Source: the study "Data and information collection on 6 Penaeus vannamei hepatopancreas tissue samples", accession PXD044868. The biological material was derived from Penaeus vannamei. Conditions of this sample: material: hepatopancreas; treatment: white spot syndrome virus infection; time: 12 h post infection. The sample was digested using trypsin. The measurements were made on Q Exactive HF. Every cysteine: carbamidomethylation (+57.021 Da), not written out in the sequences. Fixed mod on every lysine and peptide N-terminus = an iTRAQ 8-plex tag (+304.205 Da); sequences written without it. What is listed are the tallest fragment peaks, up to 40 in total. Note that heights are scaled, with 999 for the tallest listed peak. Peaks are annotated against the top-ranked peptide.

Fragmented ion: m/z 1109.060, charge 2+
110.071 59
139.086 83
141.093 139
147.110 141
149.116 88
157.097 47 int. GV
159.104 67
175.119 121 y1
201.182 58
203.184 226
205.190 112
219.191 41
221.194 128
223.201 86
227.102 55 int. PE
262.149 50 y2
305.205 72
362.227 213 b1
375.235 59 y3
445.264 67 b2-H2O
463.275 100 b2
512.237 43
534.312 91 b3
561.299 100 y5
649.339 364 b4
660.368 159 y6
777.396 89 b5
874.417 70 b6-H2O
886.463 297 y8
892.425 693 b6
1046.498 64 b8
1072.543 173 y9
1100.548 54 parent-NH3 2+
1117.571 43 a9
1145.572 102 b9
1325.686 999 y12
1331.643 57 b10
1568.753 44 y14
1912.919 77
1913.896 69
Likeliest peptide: GTADQDPGVWPEVGEISR (high, 99%)
Molecular formula: C89[13C]7H149N26[15N]O33
Calculated monoisotopic mass: 2216.1016 Da
Explained intensity: 73%
Bond coverage: 14 of 17
Residues the ladder does not order: P7-G8, P11-E12, G14-E15